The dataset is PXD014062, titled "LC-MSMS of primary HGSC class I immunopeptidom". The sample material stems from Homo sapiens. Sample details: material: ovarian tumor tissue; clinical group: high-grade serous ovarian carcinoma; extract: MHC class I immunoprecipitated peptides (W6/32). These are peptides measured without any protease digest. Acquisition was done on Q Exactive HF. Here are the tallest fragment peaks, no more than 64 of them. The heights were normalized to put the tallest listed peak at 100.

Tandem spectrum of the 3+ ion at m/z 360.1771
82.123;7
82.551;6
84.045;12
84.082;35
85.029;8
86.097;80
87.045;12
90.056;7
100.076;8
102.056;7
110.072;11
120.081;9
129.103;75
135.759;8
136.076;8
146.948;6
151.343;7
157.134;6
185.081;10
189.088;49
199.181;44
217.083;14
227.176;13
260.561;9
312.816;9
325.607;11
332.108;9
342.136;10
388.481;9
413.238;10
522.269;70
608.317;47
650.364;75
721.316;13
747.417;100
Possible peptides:
* SEDPKFREA | near certain, 99%
Modified residues: none
Elemental formula: C46H71N13O17
Calculated mass: 1077.5091 Da
Error: +0.4 ppm
Backbone bonds with an ion: 5 of 8
Labelled peaks:
82.123;7 <none>
82.551;6 <none>
84.045;12 <imm E-18>
84.082;35 <imm K-17>
85.029;8 <none>
86.097;80 <none>
87.045;12 <none>
90.056;7 <y(1)>
100.076;8 <none>
102.056;7 <imm E>
110.072;11 <none>
120.081;9 <imm F>
129.103;75 <none>
135.759;8 <none>
136.076;8 <none>
146.948;6 <none>
151.343;7 <none>
157.134;6 <none>
185.081;10 <none>
189.088;49 <a(2)>
199.181;44 <none>
217.083;14 <b(2)>
227.176;13 <none>
260.561;9 <none>
312.816;9 <none>
325.607;11 <none>
332.108;9 <b(3)>
342.136;10 <none>
388.481;9 <none>
413.238;10 <none>
522.269;70 <y(4)>
608.317;47 <none>
650.364;75 <y(5)>
721.316;13 <none>
747.417;100 <y(6)>